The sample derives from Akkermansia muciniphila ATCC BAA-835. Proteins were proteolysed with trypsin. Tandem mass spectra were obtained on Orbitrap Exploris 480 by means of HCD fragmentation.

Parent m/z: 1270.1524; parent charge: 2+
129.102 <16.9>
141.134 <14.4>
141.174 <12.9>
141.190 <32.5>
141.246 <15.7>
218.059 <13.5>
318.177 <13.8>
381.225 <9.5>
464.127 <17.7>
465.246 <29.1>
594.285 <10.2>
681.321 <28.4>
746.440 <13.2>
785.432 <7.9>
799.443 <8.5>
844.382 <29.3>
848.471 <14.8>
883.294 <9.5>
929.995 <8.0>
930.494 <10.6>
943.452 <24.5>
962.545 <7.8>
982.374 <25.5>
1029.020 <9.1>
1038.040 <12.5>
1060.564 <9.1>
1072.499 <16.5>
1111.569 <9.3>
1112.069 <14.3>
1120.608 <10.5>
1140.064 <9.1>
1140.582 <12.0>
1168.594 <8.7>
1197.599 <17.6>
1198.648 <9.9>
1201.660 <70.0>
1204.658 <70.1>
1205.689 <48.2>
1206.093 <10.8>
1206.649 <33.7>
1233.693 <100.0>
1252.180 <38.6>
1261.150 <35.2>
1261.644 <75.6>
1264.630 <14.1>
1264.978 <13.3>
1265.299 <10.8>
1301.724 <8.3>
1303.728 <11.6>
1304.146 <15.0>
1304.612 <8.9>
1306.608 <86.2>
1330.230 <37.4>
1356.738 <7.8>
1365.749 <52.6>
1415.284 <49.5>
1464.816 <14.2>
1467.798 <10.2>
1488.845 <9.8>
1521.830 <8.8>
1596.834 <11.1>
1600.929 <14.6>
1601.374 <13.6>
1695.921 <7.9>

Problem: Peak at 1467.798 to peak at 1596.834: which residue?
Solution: The spacing of 129.036 matches glutamate (E), whose residue mass is 129.043.

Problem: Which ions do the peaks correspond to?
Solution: b12 (1233.693), y12 (1306.608), precursor-17(2+) (1261.644), precursor-18(2+) (1261.150), y8 (844.382), y5 (465.246), y7 (681.321), y9 (943.452), y1-18 (129.102), y10 (1072.499), b16(2+) (848.471), b20(2+) M+1 (1112.069), y4 (318.177), b19(2+) (1038.040), b15 (1596.834), b17(2+) M+1 (930.494), b11 (1120.608), b14 (1467.798), y6 (594.285), b3 (381.225), b20(2+) (1111.569), b21(2+) (1140.064), b19-18(2+) (1029.020), b22(2+) (1168.594), b17(2+) (929.995), b16 (1695.921), b9 (962.545)

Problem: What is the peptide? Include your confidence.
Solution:
1) (-17.03)-QLRPVSIANGTIPHEVYSEFGGGK (confidence 99%)
Likely interfering peptide: NCMDFGTNVVAGVTPGKGGQLFEGKVPVFDTVAEAKK, charge 3, m/z 1270.98; its peaks: b2 (218.059), b4 (464.127), y7 (746.440), b9 (982.374), y11 (1204.658), y12 (1303.728), y14 (1488.845)